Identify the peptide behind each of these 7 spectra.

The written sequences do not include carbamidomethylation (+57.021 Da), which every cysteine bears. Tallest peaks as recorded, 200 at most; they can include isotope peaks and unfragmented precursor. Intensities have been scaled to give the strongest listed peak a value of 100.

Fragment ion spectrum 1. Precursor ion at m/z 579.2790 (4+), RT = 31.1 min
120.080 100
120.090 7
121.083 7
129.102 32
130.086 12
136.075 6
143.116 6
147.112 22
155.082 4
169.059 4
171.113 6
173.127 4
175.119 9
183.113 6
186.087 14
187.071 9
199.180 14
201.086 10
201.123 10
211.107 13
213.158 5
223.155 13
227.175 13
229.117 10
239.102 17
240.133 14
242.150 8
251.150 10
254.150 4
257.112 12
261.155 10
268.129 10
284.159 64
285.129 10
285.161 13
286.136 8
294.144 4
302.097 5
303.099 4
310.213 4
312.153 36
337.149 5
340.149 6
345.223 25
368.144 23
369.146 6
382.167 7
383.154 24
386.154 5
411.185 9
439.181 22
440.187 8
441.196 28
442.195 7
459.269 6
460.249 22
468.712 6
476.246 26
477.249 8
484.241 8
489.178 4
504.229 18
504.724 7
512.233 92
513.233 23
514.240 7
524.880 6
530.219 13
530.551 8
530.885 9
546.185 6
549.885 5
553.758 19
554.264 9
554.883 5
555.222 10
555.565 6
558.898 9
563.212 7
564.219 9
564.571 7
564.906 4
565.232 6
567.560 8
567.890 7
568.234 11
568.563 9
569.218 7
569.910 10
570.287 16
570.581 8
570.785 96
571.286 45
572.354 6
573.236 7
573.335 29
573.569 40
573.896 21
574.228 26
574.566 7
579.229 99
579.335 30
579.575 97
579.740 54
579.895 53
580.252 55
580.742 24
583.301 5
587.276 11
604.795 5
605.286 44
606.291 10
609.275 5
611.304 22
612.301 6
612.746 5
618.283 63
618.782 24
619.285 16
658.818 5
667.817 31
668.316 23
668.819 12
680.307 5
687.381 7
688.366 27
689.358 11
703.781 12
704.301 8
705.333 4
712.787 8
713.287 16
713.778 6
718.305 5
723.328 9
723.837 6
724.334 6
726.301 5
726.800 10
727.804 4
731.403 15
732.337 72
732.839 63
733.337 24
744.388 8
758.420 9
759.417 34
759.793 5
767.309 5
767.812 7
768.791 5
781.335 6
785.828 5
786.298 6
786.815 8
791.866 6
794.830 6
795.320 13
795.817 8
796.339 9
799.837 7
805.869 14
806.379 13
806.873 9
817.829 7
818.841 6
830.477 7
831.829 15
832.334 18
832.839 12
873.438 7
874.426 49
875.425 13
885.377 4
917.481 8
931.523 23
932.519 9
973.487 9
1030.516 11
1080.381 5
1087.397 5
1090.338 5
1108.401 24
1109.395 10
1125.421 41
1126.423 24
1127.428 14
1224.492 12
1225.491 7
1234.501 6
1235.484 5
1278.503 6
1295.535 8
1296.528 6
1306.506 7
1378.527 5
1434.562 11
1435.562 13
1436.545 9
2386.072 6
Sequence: EGERPTEHAVEVEFVEGSANK - confident, 99%
Chemical formula: C98H152N28O37
Calculated monoisotopic mass: 2313.0873 Da
Precursor mass error: -0.2 ppm
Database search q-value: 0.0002
Organism: Caenorhabditis elegans
Assignments:
147.112	y1+
261.155	y2+
476.246	y5+
605.286	y6+
604.795	y11++
187.071	b2+
468.712	b8++
504.229	b9++
553.758	b10++
618.283	b11++
667.817	b12++
732.337	b13++
805.869	b14++
723.328	b20+++
129.102	y1-H2O+
130.086	y1-NH3+
587.276	y6-H2O+
294.144	y6-H2O++
169.059	b2-H2O+
781.335	b7-H2O+
609.275	b11-H2O++
658.818	b12-H2O++
268.129	int VEG-H2O
286.136	int VEG
120.080	immonium F
121.083	immonium F 13C
477.249	y5+ 13C
554.264	b10++ 13C
606.291	y6+ 13C
618.782	b11++ 13C
619.285	b11++ 13C2
668.316	b12++ 13C
668.819	b12++ 13C2
732.839	b13++ 13C
733.337	b13++ 13C2

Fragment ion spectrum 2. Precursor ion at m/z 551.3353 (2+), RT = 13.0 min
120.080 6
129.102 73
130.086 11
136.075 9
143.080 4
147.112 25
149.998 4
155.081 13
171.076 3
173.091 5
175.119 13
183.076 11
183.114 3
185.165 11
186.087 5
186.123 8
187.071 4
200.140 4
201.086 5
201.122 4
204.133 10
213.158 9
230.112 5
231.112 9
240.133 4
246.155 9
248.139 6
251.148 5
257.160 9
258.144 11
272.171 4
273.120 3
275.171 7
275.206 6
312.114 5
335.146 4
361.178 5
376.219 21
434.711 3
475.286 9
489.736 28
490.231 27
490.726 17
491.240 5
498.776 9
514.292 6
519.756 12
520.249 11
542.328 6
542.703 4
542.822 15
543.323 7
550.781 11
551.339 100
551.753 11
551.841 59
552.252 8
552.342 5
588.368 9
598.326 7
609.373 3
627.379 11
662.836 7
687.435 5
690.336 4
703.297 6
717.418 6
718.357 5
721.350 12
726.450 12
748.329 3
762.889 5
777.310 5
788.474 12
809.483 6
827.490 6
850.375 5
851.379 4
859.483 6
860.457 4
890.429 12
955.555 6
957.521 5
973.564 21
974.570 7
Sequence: KGQTVLVTQK - confident, 99%
Chemical formula: C48H88N14O15
Calculated monoisotopic mass: 1100.6554 Da
Precursor mass error: +0.6 ppm
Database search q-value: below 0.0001
Organism: Caenorhabditis elegans
Assignments:
147.112	y1+
275.171	y2+
376.219	y3+
475.286	y4+
588.368	y5+
687.435	y6+
788.474	y7+
973.564	y9+
186.123	b2+
514.292	b5+
627.379	b6+
726.450	b7+
827.490	b8+
955.555	b9+
129.102	y1-H2O+
130.086	y1-NH3+
257.160	y2-H2O+
258.144	y2-NH3+
609.373	b6-H2O+
809.483	b8-H2O+
542.328	precursor-H2O++
542.822	precursor-NH3++
543.323	precursor-NH3++ 13C
974.570	y9+ 13C

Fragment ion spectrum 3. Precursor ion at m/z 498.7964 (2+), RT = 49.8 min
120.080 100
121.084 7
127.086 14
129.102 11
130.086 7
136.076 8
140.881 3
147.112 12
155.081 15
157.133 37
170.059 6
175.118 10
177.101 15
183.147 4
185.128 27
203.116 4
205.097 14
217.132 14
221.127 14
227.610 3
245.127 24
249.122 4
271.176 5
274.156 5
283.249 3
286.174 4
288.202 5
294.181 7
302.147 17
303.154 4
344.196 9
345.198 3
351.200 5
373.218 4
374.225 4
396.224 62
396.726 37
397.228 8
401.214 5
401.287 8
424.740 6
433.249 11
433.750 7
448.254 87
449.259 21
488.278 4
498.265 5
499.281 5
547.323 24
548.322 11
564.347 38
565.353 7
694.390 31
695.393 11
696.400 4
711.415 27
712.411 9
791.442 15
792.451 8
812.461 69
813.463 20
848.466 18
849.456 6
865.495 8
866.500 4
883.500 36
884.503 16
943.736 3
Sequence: IATFYLLR - confident, 99%
Chemical formula: C49H77N11O11
Calculated monoisotopic mass: 995.5804 Da
Precursor mass error: -2.2 ppm
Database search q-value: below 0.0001
Organism: Caenorhabditis elegans
Assignments:
175.118	y1+
288.202	y2+
401.287	y3+
564.347	y4+
711.415	y5+
812.461	y6+
883.500	y7+
185.128	b2+
286.174	b3+
271.176	y2-NH3+
547.323	y4-NH3+
694.390	y5-NH3+
865.495	y7-H2O+
157.133	a2+
221.127	int TF-CO
249.122	int TF
120.080	immonium F
136.076	immonium Y
121.084	immonium F 13C
548.322	y4-NH3+ 13C
565.353	y4+ 13C
695.393	y5-NH3+ 13C
696.400	y5-NH3+ 13C2
813.463	y6+ 13C
866.500	y7-H2O+ 13C
884.503	y7+ 13C

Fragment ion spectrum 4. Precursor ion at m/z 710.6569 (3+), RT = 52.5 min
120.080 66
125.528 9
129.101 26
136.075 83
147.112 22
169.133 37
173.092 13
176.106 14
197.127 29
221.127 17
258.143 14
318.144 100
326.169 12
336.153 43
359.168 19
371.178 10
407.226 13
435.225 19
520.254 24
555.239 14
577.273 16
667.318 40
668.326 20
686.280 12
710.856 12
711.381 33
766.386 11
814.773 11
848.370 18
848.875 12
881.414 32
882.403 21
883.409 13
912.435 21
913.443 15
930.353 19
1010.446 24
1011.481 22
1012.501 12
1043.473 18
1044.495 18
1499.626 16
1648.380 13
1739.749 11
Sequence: ATYVPVEDNMEDVFNMQK - confident, 99%
Chemical formula: C92H140N22O32S2
Calculated monoisotopic mass: 2128.9445 Da
Precursor mass error: +2.0 ppm
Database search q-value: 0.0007
Organism: Caenorhabditis elegans
Assignments:
147.112	y1+
520.254	y4+
667.318	y5+
766.386	y6+
881.414	y7+
1010.446	y8+
1499.626	y12+
848.370	y14++
173.092	b2+
336.153	b3+
435.225	b4+
129.101	y1-H2O+
258.143	y2-NH3+
318.144	b3-H2O+
407.226	a4+
169.133	int VP-CO
197.127	int VP
326.169	int PVE
555.239	int PVEDN
686.280	int PVEDNM
120.080	immonium F
136.075	immonium Y
668.326	y5+ 13C
848.875	y14++ 13C

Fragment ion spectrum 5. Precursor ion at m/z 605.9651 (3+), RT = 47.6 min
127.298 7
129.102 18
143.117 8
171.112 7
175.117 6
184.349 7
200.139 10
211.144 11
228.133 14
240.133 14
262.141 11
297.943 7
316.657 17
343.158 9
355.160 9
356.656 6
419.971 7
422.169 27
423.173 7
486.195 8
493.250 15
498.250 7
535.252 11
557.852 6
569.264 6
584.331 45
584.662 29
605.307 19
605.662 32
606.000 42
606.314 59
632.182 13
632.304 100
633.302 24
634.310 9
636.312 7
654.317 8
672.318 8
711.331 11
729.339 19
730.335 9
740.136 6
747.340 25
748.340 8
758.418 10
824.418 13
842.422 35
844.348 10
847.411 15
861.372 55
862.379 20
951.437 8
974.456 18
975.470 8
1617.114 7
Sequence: EKDGLEGLLNDPLCDK - confident, 99%
Chemical formula: C76H126N20O29S
Calculated monoisotopic mass: 1814.8720 Da
Precursor mass error: +0.8 ppm
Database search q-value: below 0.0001
Organism: Caenorhabditis elegans
Assignments:
262.141	y2+
422.169	y3+
535.252	y4+
632.304	y5+
316.657	y5++
747.340	y6+
861.372	y7+
974.456	y8+
672.318	b6+
729.339	b7+
842.422	b8+
129.102	y1-H2O+
844.348	y7-NH3+
240.133	b2-H2O+
355.160	b3-H2O+
654.317	b6-H2O+
711.331	b7-H2O+
356.656	b7-NH3++
824.418	b8-H2O+
143.117	int GL-CO
171.112	int GL
200.139	int LN-CO
211.144	int PL
228.133	int LN
343.158	int LND
423.173	y3+ 13C
633.302	y5+ 13C
634.310	y5+ 13C2
748.340	y6+ 13C
862.379	y7+ 13C

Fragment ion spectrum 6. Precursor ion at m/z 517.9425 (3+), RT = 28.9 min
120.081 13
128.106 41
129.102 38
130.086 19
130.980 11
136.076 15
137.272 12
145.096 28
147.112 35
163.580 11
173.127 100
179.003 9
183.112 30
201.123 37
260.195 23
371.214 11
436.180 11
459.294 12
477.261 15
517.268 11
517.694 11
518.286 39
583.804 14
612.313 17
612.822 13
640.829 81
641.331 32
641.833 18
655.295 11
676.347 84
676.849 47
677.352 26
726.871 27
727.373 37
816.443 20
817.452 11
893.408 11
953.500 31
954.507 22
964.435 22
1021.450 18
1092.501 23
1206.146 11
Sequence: VTAGGGGVHDELAQLK - confident, 99%
Chemical formula: C66H110N20O23
Calculated monoisotopic mass: 1550.8053 Da
Precursor mass error: +0.3 ppm
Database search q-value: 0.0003
Organism: Caenorhabditis elegans
Assignments:
147.112	y1+
260.195	y2+
459.294	y4+
816.443	y7+
953.500	y8+
477.261	y8++
583.804	y11++
612.313	y12++
640.829	y13++
676.347	y14++
726.871	y15++
201.123	b2+
129.102	y1-H2O+
130.086	y1-NH3+
183.112	b2-H2O+
173.127	a2+
641.331	y13++ 13C
641.833	y13++ 13C2
676.849	y14++ 13C
677.352	y14++ 13C2
727.373	y15++ 13C
817.452	y7+ 13C
954.507	y8+ 13C

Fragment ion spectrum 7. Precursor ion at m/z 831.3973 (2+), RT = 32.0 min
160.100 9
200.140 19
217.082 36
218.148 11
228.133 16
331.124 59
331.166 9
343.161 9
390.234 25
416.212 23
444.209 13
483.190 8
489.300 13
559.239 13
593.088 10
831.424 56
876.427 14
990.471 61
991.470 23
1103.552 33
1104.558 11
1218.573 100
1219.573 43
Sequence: TDNIDLNEEEVTAAK - confident, 99%
Chemical formula: C68H112N18O30
Calculated monoisotopic mass: 1660.7792 Da
Precursor mass error: +0.5 ppm
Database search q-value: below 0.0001
Organism: Caenorhabditis elegans
Assignments:
218.148	y2+
390.234	y4+
489.300	y5+
876.427	y8+
990.471	y9+
1103.552	y10+
1218.573	y11+
217.082	b2+
331.124	b3+
444.209	b4+
559.239	b5+
200.140	y2-H2O+
416.212	a4+
228.133	int NI
343.161	int DNI
991.470	y9+ 13C
1104.558	y10+ 13C
1219.573	y11+ 13C

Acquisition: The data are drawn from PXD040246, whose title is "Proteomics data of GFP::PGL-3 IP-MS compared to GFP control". The sample was sourced from Caenorhabditis elegans. Sample details: material: embryos; treatment: heat stress (26 °C); extract: GFP-Trap immunoprecipitation. Digestion was done with trypsin. Instrument and fragmentation method: Orbitrap Exploris 480, HCD.